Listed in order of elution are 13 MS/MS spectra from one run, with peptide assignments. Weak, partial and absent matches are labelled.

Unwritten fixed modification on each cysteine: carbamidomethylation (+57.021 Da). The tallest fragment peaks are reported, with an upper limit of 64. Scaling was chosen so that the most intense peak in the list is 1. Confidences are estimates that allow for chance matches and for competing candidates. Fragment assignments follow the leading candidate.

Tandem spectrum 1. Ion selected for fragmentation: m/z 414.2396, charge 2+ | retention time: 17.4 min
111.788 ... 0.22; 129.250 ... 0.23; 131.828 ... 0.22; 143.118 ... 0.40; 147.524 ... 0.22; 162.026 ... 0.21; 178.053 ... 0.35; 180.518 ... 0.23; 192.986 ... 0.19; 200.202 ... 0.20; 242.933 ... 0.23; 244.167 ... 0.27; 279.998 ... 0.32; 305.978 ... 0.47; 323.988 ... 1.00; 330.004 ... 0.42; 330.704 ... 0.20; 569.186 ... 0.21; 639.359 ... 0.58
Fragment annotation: nothing assigned
Peptide: no confident match

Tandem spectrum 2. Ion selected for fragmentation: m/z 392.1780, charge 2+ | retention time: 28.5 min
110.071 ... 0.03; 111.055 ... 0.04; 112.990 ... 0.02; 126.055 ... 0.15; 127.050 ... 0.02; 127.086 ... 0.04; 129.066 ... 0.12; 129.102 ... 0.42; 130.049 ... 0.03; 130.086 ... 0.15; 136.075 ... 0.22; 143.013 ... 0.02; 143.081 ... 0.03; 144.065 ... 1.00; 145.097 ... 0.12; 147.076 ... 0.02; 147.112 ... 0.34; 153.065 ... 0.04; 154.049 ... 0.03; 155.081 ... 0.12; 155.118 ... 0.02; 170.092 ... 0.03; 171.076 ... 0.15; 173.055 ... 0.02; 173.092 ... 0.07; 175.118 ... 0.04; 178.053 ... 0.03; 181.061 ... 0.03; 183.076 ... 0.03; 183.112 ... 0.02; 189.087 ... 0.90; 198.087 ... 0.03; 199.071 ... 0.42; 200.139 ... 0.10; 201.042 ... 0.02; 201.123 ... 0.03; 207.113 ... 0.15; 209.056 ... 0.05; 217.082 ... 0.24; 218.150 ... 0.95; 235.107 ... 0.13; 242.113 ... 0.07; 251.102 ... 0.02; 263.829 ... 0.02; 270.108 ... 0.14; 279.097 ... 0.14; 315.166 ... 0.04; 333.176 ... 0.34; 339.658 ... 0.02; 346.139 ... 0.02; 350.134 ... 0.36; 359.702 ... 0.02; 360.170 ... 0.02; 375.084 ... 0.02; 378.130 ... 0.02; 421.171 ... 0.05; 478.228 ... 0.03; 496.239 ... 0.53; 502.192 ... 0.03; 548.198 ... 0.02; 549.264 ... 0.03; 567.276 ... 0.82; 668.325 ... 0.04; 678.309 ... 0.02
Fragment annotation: 129.102 [y1-H2O], 130.086 [y1-NH3], 136.075 [imm. Y], 145.097 [int TA-CO], 147.112 [y1], 155.081 [int TA-H2O], 173.092 [int TA], 189.087 [a2], 199.071 [b2-H2O], 200.139 [y2-H2O], 201.123 [y2-NH3], 207.113 [int AY-CO], 217.082 [b2], 218.150 [y2], 235.107 [int AY], 251.102 [int YD-CO], 270.108 [b3-H2O], 279.097 [int YD], 315.166 [y3-H2O], 333.176 [y3], 350.134 [int AYD], 421.171 [int AYDA], 478.228 [y4-H2O], 496.239 [y4], 548.198 [b5-H2O], 549.264 [y5-H2O], 567.276 [y5], 668.325 [y6]
Peptide: DTAYDAK (prob. 99%)
Mass error: -4.1 ppm

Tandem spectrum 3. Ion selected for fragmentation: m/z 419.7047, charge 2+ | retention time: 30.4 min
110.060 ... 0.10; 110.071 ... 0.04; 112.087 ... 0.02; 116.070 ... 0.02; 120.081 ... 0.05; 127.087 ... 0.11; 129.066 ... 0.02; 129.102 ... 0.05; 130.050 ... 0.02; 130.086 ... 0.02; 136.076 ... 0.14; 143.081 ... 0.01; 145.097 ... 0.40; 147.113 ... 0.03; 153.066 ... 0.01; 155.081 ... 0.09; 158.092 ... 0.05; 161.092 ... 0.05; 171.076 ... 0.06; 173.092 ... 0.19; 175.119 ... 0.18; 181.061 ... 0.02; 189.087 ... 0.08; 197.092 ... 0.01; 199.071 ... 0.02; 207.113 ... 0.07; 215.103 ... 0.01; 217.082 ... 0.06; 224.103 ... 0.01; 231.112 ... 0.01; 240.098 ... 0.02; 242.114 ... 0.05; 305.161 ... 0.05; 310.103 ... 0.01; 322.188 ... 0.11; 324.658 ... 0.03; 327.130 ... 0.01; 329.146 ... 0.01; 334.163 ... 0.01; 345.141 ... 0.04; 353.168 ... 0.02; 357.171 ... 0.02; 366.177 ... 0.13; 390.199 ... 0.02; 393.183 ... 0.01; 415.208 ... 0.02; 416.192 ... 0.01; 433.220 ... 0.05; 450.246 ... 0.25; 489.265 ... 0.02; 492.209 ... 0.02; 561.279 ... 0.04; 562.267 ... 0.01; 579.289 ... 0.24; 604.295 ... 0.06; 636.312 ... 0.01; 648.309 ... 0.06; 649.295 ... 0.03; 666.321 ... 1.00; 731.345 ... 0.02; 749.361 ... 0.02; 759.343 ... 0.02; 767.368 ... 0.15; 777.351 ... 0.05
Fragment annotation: 112.087 [imm. R-NH3], 120.081 [imm. F], 145.097 [a2], 155.081 [b2-H2O], 158.092 [y1-NH3], 161.092 [int TS-CO], 171.076 [int TS-H2O], 173.092 [b2], 175.119 [y1], 189.087 [int TS], 199.071 [int SE-H2O], 217.082 [int SE], 242.114 [b3-H2O], 305.161 [y2-NH3], 322.188 [y2], 324.658 [y5-H2O++], 327.130 [int SEQ-H2O], 345.141 [int SEQ], 433.220 [y3-NH3], 450.246 [y3], 492.209 [int SEQF], 561.279 [y4-H2O], 562.267 [y4-NH3], 579.289 [y4], 648.309 [y5-H2O], 649.295 [y5-NH3], 666.321 [y5], 749.361 [y6-H2O], 767.368 [y6]
Peptide: ATSEQFR (prob. 99%)
Mass error: -3.9 ppm

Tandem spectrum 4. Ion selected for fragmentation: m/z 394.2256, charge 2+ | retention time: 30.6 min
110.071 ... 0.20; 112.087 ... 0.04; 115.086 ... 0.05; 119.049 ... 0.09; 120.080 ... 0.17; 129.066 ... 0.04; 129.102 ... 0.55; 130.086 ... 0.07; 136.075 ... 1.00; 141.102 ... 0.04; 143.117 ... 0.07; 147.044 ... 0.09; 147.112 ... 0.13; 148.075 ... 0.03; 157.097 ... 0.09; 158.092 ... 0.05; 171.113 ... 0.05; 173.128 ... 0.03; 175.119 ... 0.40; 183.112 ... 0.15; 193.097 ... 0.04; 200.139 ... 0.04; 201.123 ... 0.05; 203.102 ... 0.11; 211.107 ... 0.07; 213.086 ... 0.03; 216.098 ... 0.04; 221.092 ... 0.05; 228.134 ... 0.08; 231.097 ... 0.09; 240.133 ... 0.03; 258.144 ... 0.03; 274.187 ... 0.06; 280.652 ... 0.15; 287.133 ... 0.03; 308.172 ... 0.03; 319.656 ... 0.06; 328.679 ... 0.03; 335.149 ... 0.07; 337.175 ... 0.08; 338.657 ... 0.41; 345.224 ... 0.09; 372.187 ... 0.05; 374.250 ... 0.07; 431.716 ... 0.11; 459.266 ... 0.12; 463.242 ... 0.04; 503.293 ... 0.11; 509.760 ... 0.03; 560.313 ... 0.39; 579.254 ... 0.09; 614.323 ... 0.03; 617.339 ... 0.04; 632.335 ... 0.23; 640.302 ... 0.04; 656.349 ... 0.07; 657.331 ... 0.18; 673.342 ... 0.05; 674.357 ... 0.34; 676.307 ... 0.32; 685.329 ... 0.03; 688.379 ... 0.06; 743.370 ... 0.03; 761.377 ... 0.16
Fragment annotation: 112.087 [imm. R-NH3], 129.102 [y1-H2O], 130.086 [y1-NH3], 143.117 [a2], 147.112 [y1], 171.113 [b2], 200.139 [a3], 228.134 [b3], 328.679 [y7-H2O++], 374.250 [y3], 503.293 [y4], 560.313 [y5], 617.339 [y6], 656.349 [y7-H2O], 657.331 [y7-NH3], 674.357 [y7]
Peptide: IGGGEARK (prob. 95%)
Mass error: +2.3 ppm

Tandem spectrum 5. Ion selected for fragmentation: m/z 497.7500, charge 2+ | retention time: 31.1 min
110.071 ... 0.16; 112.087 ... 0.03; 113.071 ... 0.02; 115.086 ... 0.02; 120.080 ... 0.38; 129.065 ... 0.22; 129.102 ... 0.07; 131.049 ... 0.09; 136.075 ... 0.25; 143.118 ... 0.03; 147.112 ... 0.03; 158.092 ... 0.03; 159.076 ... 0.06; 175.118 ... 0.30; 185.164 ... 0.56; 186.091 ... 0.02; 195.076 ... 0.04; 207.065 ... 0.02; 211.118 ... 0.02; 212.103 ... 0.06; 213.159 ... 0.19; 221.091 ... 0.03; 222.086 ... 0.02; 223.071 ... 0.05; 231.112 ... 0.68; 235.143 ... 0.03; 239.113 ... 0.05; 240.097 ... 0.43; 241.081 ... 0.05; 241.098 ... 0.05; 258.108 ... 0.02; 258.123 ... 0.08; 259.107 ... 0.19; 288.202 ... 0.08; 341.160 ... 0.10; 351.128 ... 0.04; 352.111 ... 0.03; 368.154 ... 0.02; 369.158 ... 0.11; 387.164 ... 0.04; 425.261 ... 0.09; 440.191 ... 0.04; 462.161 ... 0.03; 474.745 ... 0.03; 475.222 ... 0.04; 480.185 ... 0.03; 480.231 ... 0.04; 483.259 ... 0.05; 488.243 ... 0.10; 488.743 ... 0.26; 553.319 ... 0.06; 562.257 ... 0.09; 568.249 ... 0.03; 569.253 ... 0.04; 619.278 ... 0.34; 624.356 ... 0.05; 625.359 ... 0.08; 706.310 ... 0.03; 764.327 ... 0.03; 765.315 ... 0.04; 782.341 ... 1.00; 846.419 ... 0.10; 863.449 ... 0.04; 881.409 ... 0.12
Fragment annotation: 112.087 [imm. R-NH3], 136.075 [imm. Y], 158.092 [y1-NH3], 175.118 [y1], 185.164 [a2], 213.159 [b2], 221.091 [int YG], 475.222 [y4], 488.743 [prec-H2O++], 562.257 [y5], 619.278 [y6], 764.327 [y7-H2O], 765.315 [y7-NH3], 782.341 [y7], 881.409 [y8]
Peptide: IVYGSGNER (prob. 98%)
Mass error: -2.5 ppm

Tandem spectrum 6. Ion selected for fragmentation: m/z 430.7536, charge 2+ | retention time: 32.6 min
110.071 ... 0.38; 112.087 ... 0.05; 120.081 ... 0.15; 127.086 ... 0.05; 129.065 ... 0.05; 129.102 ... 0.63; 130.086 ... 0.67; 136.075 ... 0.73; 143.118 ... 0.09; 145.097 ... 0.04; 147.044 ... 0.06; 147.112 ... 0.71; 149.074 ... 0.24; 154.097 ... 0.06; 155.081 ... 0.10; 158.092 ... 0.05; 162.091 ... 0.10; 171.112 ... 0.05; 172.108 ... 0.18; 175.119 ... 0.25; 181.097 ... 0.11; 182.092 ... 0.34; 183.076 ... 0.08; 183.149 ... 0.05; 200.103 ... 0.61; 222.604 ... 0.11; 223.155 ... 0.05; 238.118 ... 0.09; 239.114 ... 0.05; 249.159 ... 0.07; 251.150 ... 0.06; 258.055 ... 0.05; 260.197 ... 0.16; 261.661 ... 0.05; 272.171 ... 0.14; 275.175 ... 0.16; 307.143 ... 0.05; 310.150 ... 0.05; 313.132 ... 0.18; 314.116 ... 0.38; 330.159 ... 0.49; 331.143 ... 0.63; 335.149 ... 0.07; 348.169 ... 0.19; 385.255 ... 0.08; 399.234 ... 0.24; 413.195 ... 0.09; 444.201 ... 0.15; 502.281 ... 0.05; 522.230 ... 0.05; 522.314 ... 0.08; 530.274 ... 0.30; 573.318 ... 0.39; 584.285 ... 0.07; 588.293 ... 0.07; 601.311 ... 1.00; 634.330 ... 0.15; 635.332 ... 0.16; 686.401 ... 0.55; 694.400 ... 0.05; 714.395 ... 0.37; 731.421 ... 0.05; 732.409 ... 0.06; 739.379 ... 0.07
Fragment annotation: 112.087 [imm. R-NH3], 129.102 [y1-H2O], 130.086 [y1-NH3], 147.112 [y1], 260.197 [y2], 399.234 [b3], 502.281 [a4], 530.274 [b4], 573.318 [a5], 584.285 [b5-NH3], 601.311 [b5], 686.401 [a6], 714.395 [b6]
Peptide: RIEMALK (prob. 50%)

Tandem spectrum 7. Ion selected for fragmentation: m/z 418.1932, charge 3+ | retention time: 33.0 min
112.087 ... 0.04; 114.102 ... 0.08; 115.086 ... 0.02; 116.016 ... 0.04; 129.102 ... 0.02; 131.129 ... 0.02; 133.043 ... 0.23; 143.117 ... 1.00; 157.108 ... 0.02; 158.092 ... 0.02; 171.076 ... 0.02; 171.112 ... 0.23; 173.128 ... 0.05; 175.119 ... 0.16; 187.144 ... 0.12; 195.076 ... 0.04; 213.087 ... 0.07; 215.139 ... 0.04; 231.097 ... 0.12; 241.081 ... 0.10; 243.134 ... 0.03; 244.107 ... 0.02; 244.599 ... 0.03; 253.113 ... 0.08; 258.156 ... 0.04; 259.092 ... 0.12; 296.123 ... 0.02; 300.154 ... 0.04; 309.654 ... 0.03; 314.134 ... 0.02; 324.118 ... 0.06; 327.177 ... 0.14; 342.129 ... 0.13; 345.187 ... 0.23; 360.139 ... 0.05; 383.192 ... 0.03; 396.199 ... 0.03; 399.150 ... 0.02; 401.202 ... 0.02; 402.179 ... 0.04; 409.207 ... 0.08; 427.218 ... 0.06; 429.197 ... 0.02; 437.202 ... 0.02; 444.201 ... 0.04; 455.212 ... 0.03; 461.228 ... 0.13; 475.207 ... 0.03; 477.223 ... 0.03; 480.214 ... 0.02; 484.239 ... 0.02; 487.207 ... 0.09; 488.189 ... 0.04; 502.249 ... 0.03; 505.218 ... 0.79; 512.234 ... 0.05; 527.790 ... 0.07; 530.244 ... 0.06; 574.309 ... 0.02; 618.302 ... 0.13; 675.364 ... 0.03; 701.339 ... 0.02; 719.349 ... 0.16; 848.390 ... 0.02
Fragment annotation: nothing assigned
Peptide: unknown

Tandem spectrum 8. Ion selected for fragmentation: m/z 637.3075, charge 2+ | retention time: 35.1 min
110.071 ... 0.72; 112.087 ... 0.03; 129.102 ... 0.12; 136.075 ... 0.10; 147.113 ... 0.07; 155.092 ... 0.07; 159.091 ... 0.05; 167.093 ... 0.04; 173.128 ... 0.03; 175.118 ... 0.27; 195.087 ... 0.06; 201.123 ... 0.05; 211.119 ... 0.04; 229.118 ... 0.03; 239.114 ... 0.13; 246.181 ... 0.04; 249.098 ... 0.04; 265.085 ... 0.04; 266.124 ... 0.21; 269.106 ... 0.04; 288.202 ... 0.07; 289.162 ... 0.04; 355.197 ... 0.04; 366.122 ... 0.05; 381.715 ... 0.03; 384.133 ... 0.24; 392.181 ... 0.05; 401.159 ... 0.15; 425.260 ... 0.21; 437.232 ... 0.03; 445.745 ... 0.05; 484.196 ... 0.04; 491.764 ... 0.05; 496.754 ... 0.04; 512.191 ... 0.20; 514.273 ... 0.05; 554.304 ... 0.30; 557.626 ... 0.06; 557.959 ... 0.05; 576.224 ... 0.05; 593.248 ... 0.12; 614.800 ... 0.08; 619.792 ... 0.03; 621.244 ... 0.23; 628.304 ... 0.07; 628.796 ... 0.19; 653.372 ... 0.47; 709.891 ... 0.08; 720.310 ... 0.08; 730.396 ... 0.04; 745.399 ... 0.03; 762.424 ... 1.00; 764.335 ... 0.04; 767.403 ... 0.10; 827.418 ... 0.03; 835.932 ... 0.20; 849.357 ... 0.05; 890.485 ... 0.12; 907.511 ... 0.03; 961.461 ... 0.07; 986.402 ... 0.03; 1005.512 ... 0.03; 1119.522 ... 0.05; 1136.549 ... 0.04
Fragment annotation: 110.071 [imm. H], 112.087 [imm. R-NH3], 175.118 [y1], 269.106 [b2], 366.122 [b3-H2O], 381.715 [y6++], 384.133 [b3], 437.232 [y7-NH3++], 445.745 [y7++], 484.196 [a4], 512.191 [b4], 628.304 [prec-H2O++], 628.796 [prec-NH3++], 745.399 [y6-NH3], 762.424 [y6], 890.485 [y7], 1005.512 [y8], 1119.522 [y9-NH3], 1136.549 [y9]
Peptide: HMDQESRSKR (prob. 60%)

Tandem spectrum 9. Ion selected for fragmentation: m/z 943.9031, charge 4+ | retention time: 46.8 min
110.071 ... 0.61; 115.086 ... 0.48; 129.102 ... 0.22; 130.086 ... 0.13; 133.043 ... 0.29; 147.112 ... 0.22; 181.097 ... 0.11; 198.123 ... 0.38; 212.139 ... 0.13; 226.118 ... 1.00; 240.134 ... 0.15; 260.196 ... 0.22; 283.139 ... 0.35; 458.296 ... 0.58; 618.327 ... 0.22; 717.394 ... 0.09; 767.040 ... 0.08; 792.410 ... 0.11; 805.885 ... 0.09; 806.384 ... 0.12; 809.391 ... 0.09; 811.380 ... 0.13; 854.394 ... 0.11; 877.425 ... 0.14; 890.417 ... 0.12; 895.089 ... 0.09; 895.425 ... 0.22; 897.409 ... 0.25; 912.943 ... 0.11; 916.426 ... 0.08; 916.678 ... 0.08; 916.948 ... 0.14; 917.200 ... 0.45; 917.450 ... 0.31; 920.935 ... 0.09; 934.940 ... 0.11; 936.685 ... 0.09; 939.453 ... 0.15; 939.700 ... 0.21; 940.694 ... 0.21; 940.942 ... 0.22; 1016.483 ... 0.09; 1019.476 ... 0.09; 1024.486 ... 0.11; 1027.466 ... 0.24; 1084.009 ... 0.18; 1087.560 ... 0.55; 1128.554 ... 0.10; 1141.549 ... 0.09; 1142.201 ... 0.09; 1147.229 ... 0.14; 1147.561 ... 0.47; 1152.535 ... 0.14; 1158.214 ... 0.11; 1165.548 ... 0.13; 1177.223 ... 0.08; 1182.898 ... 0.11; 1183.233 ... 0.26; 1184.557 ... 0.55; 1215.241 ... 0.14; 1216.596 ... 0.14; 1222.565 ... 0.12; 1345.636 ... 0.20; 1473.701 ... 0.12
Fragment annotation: nothing assigned
Peptide: no confident match

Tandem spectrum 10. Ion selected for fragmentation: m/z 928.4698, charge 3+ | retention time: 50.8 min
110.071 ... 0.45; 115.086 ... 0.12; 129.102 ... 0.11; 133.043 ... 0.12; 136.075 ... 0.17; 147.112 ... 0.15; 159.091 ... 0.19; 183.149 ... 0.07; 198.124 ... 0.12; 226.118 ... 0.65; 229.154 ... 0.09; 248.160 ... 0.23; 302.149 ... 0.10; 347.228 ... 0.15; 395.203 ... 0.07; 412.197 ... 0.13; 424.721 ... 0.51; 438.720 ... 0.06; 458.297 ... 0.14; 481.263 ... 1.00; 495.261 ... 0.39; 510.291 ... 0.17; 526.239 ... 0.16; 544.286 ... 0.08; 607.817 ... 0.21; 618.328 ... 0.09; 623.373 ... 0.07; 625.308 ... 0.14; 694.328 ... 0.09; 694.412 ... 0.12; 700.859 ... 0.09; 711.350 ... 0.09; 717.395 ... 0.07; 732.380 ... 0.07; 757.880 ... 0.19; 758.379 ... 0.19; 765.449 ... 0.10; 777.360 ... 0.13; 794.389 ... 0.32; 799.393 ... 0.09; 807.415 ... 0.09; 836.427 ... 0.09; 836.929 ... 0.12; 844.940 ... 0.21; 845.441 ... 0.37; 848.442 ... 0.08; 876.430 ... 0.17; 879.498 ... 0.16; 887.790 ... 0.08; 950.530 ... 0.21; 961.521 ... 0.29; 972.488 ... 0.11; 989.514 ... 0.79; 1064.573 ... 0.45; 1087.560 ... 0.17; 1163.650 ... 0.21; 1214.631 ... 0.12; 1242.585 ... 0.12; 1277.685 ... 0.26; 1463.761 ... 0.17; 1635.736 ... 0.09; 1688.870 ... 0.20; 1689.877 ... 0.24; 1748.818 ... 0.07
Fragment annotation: nothing assigned
Peptide: unidentified

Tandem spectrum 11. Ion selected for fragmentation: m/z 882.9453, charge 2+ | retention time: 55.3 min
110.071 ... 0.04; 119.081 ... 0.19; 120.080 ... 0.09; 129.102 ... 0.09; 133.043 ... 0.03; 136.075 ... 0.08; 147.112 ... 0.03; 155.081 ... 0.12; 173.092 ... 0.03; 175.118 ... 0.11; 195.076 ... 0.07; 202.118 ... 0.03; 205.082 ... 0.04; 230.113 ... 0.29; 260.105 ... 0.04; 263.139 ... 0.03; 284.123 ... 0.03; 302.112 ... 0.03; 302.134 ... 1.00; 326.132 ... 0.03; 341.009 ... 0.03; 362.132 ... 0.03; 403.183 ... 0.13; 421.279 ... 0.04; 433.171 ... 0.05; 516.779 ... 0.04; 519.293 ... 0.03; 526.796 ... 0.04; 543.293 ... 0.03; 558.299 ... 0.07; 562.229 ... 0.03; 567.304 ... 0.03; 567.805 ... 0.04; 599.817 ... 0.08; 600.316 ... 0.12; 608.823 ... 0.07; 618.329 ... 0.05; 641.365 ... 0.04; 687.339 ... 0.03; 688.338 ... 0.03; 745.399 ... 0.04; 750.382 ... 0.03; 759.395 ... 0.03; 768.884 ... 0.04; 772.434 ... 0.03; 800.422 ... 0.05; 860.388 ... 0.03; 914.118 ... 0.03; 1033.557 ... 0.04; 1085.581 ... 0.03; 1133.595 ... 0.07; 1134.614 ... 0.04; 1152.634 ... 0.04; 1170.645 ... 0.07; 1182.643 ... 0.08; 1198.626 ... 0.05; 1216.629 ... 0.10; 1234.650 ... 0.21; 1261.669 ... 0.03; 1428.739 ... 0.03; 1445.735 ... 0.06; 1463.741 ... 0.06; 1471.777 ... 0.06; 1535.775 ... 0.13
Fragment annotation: nothing assigned
Peptide: not identified

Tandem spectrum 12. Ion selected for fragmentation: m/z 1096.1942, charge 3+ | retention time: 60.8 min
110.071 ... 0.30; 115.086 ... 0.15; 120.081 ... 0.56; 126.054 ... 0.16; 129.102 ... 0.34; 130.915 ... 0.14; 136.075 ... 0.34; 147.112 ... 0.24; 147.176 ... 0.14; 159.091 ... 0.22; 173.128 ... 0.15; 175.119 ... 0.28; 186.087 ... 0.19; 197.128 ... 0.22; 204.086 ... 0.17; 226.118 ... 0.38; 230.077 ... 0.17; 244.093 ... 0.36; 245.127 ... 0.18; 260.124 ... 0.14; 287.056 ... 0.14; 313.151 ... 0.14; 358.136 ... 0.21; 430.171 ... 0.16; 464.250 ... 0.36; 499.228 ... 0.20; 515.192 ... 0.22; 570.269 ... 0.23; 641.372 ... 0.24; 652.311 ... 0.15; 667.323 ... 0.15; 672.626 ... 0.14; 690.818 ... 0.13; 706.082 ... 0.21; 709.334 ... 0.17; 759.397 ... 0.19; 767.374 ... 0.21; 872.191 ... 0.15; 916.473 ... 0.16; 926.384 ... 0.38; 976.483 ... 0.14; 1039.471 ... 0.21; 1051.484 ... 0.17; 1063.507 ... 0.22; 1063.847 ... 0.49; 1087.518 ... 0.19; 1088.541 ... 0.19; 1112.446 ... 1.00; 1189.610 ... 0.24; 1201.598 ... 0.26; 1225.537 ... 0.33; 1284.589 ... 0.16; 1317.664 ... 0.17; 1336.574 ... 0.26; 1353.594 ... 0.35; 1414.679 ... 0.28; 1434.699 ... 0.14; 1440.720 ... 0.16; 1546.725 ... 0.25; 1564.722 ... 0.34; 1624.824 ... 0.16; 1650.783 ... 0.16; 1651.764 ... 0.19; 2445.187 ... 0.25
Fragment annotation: 120.081 [imm. F], 129.102 [y1-H2O], 136.075 [imm. Y], 147.112 [y1], 159.091 [imm. W], 244.093 [b2], 430.171 [b3], 464.250 [y4], 652.311 [y6], 709.334 [y7], 767.374 [b13++], 926.384 [y9], 1112.446 [y11], 1201.598 [b10], 1225.537 [y12], 1336.574 [y13-NH3], 1353.594 [y13]
Peptide: DQWKPIFGTQFGQISTVQIGEGCGGMGPYK (prob. 90%)
Mass error: +0.6 ppm

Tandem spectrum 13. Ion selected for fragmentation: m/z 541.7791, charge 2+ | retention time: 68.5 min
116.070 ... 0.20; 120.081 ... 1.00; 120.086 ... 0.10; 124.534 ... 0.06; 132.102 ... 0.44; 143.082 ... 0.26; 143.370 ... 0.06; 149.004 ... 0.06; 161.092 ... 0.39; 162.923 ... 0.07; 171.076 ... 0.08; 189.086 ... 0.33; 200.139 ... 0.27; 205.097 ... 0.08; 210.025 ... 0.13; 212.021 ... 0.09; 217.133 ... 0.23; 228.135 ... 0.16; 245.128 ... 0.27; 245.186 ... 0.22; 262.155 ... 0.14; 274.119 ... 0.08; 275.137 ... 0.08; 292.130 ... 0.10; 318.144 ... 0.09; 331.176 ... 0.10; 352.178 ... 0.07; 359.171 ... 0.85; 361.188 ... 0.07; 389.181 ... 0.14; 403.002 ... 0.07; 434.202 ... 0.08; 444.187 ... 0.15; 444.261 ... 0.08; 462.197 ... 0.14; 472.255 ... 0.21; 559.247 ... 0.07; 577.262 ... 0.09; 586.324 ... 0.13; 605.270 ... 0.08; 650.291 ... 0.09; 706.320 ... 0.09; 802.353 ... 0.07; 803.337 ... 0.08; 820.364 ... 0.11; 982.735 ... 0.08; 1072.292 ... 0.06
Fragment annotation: nothing assigned
Peptide: none found

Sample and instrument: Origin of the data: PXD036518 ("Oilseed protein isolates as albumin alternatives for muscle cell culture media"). Alkaline extraction (pH 12.5), acid precipitation (pH 4.5), resolubilization at pH 7.2, 3 kDa ultrafiltration; DTT/IAA, S-trap trypsin digestion; nanoLC C18 100-min gradient, Orbitrap Exploris 480 DDA. Sample details: organism: Brassica napus; material: rapeseed protein isolate; extract: alkaline extraction, acid precipitation, soluble at pH 7.2, ultrafiltration 3 kDa. The digest was prepared with trypsin. For these measurements the instrument was Orbitrap Exploris 480 and fragmentation was done by HCD.